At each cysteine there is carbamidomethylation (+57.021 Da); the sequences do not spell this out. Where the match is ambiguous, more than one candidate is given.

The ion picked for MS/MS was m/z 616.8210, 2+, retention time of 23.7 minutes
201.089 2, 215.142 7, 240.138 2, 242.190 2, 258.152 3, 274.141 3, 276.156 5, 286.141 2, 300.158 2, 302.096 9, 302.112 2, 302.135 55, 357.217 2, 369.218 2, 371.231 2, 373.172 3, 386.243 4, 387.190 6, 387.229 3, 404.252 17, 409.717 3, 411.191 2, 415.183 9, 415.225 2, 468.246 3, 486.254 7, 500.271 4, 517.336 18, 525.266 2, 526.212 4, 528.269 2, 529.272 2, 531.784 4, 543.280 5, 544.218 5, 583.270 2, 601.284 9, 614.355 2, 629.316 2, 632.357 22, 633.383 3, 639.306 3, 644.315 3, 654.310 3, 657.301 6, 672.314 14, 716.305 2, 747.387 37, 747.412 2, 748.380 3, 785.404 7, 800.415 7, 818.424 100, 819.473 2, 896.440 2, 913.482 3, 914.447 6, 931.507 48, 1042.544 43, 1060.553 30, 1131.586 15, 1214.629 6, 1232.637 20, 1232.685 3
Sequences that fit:
1. ATEIGEDIKEK (prob. 0.75)
Measured neutral mass: 1231.627 Da
Identified fragments:
y2 +EK 276.156
y3 +K 404.252
y4 +I 517.336
y5 +D 632.357
y7 +GE 818.424
y7^2 409.717
y8 +I 931.507
y9 +E 1060.553
b3 +ATE 302.135
b4 +I 415.225
b6 +GE 601.284
b7 +D 716.305
y3-H2O 386.243
y3-NH3 387.229
y5-H2O 614.355
y7-H2O 800.415
y9-H2O 1042.544
b6-H2O 583.270
a3 274.141
parent 1232.637
internal-EIG 300.158
internal-GED 302.096
internal-DIK 357.217
internal-IKE 371.231
internal-IGED 415.183
internal-EDIK 486.254

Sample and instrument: The sample: extract: PBS wash with protease inhibitors. Digestion was done with trypsin. Spectra were acquired on timsTOF Pro.